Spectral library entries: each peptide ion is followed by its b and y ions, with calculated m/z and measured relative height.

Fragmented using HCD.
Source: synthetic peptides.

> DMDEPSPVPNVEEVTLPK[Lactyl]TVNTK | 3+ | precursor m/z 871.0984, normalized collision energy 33
```
147.113 (10) (y1)
247.075 (14) (b2)
248.160 (4) (y2)
362.102 (20) (b3)
362.203 (9) (y3)
430.248 (20) (y7^2)
461.272 (4) (y4)
486.790 (3) (y8^2)
491.144 (10) (b4)
562.320 (12) (y5)
675.229 (2) (b6)
762.436 (5) (y6)
859.488 (100) (y7)
870.973 (5) (y15^2)
972.572 (12) (y8)
1025.488 (9) (b18^2)
1073.620 (16) (y9)
1082.446 (2) (b10)
1172.688 (3) (y10)
1181.514 (3) (b11)
1301.731 (4) (y11)
1430.774 (3) (y12)
1439.599 (2) (b13)
1740.938 (2) (y15)
```

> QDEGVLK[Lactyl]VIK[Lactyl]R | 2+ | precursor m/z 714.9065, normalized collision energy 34
```
175.119 (23) (y1)
244.093 (19) (b2)
373.135 (9) (b3)
375.235 (18) (y2)
394.255 (1) (y5^2)
430.157 (6) (b4)
450.797 (3) (y6^2)
488.319 (27) (y3)
529.225 (4) (b5)
587.388 (46) (y4)
642.309 (2) (b6)
787.504 (61) (y5)
842.425 (1) (b7)
900.588 (100) (y6)
999.656 (13) (y7)
1054.578 (3) (b9)
1056.678 (37) (y8)
1185.720 (28) (y9)
1300.747 (12) (y10)
```

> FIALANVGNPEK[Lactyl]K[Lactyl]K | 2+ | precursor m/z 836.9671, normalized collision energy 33
```
147.113 (11) (y1)
261.160 (64) (b2)
332.197 (68) (b3)
347.229 (27) (y2)
445.281 (8) (b4)
516.318 (5) (b5)
547.345 (23) (y3)
676.388 (3) (y4)
729.429 (8) (b7)
773.440 (84) (y5)
887.483 (11) (y6)
944.505 (100) (y7)
1043.573 (22) (y8)
1157.616 (41) (y9)
1228.653 (43) (y10)
1341.737 (16) (y11)
1412.774 (20) (y12)
```

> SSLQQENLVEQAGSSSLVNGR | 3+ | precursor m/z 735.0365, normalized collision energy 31
```
175.071 (8) (b2)
175.119 (35) (y1)
223.130 (3) (y4^2)
232.140 (11) (y2)
288.155 (11) (b3)
346.183 (32) (y3)
366.704 (1) (y7^2)
416.214 (12) (b4)
445.252 (38) (y4)
544.273 (6) (b5)
558.336 (23) (y5)
602.799 (3) (y12^2)
645.368 (33) (y6)
673.315 (7) (b6)
732.400 (31) (y7)
787.358 (14) (b7)
819.432 (31) (y8)
830.418 (6) (y16^2)
876.453 (100) (y9)
894.448 (6) (y17^2)
900.442 (32) (b8)
947.490 (35) (y10)
958.477 (3) (y18^2)
999.511 (14) (b9)
1058.535 (5) (y20^2)
1075.549 (15) (y11)
1204.592 (16) (y12)
1256.612 (2) (b11)
1303.660 (1) (y13)
1384.670 (1) (b13)
1530.787 (1) (y15)
```

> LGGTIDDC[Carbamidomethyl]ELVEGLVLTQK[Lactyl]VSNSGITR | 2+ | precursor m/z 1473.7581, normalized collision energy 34
```
171.113 (3) (b2)
175.119 (19) (y1)
228.134 (4) (b3)
276.167 (16) (y2)
329.182 (18) (b4)
389.251 (4) (y3)
442.266 (4) (b5)
446.272 (17) (y4)
533.304 (27) (y5)
557.293 (17) (b6)
647.347 (18) (y6)
672.320 (9) (b7)
734.379 (98) (y7)
833.448 (50) (y8)
1033.564 (41) (y9)
1161.622 (43) (y10)
1262.670 (86) (y11)
1359.610 (5) (b13)
1375.754 (100) (y12)
1474.822 (62) (y13)
1587.906 (17) (y14)
1644.928 (61) (y15)
1773.970 (61) (y16)
1873.039 (29) (y17)
1986.123 (10) (y18)
```

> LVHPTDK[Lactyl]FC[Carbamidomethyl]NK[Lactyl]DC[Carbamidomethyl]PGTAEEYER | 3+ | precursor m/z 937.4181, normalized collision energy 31
```
175.119 (51) (y1)
213.160 (4) (b2)
304.162 (15) (y2)
332.177 (2) (b6^2)
350.219 (23) (b3)
398.677 (1) (y6^2)
432.235 (9) (b7^2)
467.225 (13) (y3)
526.238 (48) (y9^2)
596.267 (13) (y4)
663.346 (9) (b6)
663.767 (3) (y11^2)
725.310 (18) (y5)
796.347 (40) (y6)
880.393 (6) (b13^2)
897.395 (25) (y7)
954.416 (25) (y8)
974.396 (2) (y15^2)
1010.531 (16) (b8)
1043.472 (4) (b17^2)
1051.469 (100) (y9)
1856.831 (2) (b14)
1913.852 (2) (b15)
```

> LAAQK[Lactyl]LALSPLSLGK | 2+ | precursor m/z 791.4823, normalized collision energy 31
```
147.113 (7) (y1)
185.128 (20) (b2)
204.134 (17) (y2)
256.166 (5) (b3)
317.218 (17) (y3)
384.224 (5) (b4)
404.250 (19) (y4)
584.340 (30) (b5)
614.387 (100) (y6)
663.903 (4) (y12^2)
697.424 (2) (b6)
699.422 (20) (y13^2)
701.419 (27) (y7)
814.503 (27) (y8)
885.540 (50) (y9)
998.624 (46) (y10)
1198.741 (20) (y11)
```

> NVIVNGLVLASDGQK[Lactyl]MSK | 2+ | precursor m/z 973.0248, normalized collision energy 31
```
147.113 (13) (y1)
214.119 (100) (b2)
234.145 (8) (y2)
327.203 (79) (b3)
365.185 (10) (y3)
426.271 (10) (b4)
512.242 (2) (y9^2)
540.314 (3) (b5)
565.301 (15) (y4)
597.336 (9) (b6)
710.420 (7) (b7)
750.381 (26) (y6)
809.488 (7) (b8)
856.456 (1) (b16^2)
865.408 (9) (y7)
952.440 (30) (y8)
1023.478 (37) (y9)
1136.562 (48) (y10)
1235.630 (31) (y11)
1348.714 (6) (y12)
1405.736 (8) (y13)
1519.778 (18) (y14)
1618.847 (4) (y15)
1731.931 (1) (y16)
1798.937 (1) (b17)
```

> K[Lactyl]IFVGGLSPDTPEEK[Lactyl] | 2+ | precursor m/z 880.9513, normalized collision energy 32
```
314.207 (100) (b2)
461.276 (70) (b3)
544.261 (3) (y9^2)
560.344 (19) (b4)
574.272 (85) (y4)
601.283 (14) (y11^2)
617.366 (1) (b5)
650.817 (1) (y12^2)
674.387 (6) (b6)
675.320 (37) (y5)
787.471 (7) (b7)
790.346 (5) (y6)
874.503 (4) (b8)
887.399 (42) (y7)
974.431 (36) (y8)
1144.537 (19) (y10)
1187.631 (1) (b11)
1201.558 (85) (y11)
1300.627 (28) (y12)
1447.695 (36) (y13)
```

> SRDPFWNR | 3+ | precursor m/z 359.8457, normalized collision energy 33
```
175.119 (48) (y1)
180.087 (9) (b3^2)
244.140 (16) (b2)
289.162 (38) (y2)
359.167 (100) (b3)
395.188 (1) (b6^2)
456.220 (46) (b4)
475.241 (91) (y3)
603.289 (9) (b5)
622.310 (6) (y4)
```

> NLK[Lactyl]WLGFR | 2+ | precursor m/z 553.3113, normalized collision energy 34
```
175.119 (36) (y1)
228.134 (11) (b2)
322.187 (7) (y2)
379.209 (36) (y3)
428.250 (26) (b3)
492.293 (35) (y4)
614.330 (3) (b4)
678.372 (100) (y5)
878.488 (89) (y6)
991.572 (5) (y7)
```

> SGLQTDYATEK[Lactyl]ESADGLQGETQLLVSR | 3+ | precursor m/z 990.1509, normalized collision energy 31
```
145.061 (5) (b2)
175.119 (36) (y1)
258.145 (24) (b3)
262.151 (65) (y2)
361.219 (41) (y3)
386.203 (8) (b4)
474.303 (33) (y4)
565.812 (3) (y10^2)
587.388 (24) (y5)
602.278 (24) (b6)
622.354 (1) (y11^2)
715.446 (11) (y6)
743.897 (5) (y14^2)
765.341 (7) (b7)
787.413 (14) (y15^2)
816.494 (32) (y7)
836.378 (10) (b8)
937.426 (4) (b9)
945.536 (16) (y8)
1002.558 (100) (y9)
1012.458 (1) (b19^2)
1066.469 (3) (b10)
1130.616 (61) (y10)
1266.585 (6) (b11)
1300.722 (11) (y12)
1415.749 (8) (y13)
1553.697 (2) (b14)
1573.818 (3) (y15)
1668.724 (1) (b15)
```